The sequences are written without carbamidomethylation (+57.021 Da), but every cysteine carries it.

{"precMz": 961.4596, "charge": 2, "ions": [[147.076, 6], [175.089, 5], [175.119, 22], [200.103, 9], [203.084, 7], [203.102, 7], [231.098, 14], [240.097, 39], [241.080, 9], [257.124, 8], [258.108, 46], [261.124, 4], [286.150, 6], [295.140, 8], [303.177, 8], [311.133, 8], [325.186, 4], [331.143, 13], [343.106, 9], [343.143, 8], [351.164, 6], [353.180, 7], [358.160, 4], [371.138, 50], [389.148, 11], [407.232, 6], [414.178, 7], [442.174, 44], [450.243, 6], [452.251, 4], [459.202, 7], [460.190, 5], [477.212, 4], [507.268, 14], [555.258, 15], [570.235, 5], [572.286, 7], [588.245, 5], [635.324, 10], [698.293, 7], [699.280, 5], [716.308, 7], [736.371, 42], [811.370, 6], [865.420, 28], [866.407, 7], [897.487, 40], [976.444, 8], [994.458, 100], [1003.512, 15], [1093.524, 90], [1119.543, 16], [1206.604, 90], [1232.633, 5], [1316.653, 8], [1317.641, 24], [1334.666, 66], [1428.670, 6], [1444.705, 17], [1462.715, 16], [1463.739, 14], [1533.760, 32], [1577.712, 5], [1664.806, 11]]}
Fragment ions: 175.119: y1 +R; 303.177: y2 +Q; 450.243: y3 +F; 507.268: y4 +G; 635.324: y5 +Q; 736.371: y6 +T; 865.420: y7 +E; 994.458: y8 +E; 1093.524: y9 +V; 1206.604: y10 +L; 1334.666: y11 +Q; 1462.715: y12 +Q; 1533.760: y13 +A; 1664.806: y14 +M; 258.108: b2 +EQ; 389.148: b3 +M; 460.190: b4 +A; 588.245: b5 +Q; 716.308: b6 +Q; 286.150: y2-NH3; 976.444: y8-H2O; 1316.653: y11-H2O; 1317.641: y11-NH3; 1444.705: y12-H2O; 240.097: b2-H2O; 241.080: b2-NH3; 371.138: b3-H2O; 442.174: b4-H2O; 570.235: b5-H2O; 698.293: b6-H2O; 699.280: b6-NH3; 811.370: b7-H2O; 175.089: internal-MA-CO; 200.103: internal-AQ; 203.084: internal-MA; 203.102: internal-ET-CO; 231.098: internal-ET; 257.124: internal-QQ; 331.143: internal-QMA; 358.160: internal-VEE; 459.202: internal-QMAQ
Suggested sequence: EQMAQQLVEETQGFQR
Certainty: 99%
Mods: none
Formula: C80H128N24O29S
Monoisotopic mass: 1920.9000 Da
Precursor error: +2.4 ppm
Explained intensity: 81%
Bonds covered: 14 of 15
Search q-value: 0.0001
Protein: Plectin (Plec, P30427)
Location: 2491-2506
Organism: Rattus norvegicus
Observed mass: 1920.905 Da
Order not shown by the fragments: E1-Q2

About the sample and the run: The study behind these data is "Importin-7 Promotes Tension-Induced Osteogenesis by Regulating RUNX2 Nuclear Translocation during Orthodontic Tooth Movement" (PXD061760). Organism: Rattus norvegicus. Recorded for this sample: material: bone marrow mesenchymal stem cells (lysate); pull-down: IgG control; extract: immunoprecipitate. Peptides were generated by digestion with trypsin. Instrument of acquisition: Q Exactive. Note that fragments of known charge are reported as if singly charged.